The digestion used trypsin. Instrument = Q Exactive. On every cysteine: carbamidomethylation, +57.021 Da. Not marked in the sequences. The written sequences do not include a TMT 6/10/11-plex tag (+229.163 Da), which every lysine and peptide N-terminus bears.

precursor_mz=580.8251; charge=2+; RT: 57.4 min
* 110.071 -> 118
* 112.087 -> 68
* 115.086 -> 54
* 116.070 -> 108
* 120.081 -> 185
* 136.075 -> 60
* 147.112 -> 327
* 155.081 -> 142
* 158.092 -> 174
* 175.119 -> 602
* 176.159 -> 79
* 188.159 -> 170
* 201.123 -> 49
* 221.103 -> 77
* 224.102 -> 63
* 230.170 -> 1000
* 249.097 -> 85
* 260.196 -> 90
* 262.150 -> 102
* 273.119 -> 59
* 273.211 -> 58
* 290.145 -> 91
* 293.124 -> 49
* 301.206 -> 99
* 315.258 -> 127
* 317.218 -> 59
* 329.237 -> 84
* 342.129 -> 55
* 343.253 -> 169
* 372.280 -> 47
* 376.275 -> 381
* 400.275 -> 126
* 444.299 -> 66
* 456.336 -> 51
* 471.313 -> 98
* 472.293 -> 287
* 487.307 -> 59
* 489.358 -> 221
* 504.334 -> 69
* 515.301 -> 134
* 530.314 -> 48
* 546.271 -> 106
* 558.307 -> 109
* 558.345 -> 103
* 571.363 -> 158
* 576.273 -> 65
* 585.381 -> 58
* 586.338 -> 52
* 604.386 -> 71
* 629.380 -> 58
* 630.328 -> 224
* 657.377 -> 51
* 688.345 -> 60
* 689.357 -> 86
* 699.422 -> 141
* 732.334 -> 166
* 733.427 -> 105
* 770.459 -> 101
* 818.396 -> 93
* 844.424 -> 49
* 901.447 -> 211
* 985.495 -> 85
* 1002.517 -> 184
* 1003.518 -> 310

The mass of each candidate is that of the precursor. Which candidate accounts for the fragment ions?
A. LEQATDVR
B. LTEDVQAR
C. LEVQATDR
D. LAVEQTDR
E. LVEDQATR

C
Matches among the b and y ions: 5 for A, 4 for B, 9 for C, 5 for D and 4 for E.

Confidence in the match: 99%
Marked peaks: R-NH3 immonium = 112.087, y1-NH3 = 158.092, y1 = 175.119, cleaved tag = 230.170, y2-NH3 = 273.119, y2 = 290.145, a1 = 315.258, b1 = 343.253, a2 = 444.299, b2 = 472.293, b3 = 571.363, y6 = 689.357, b4 = 699.422, b5 = 770.459, y7 = 818.396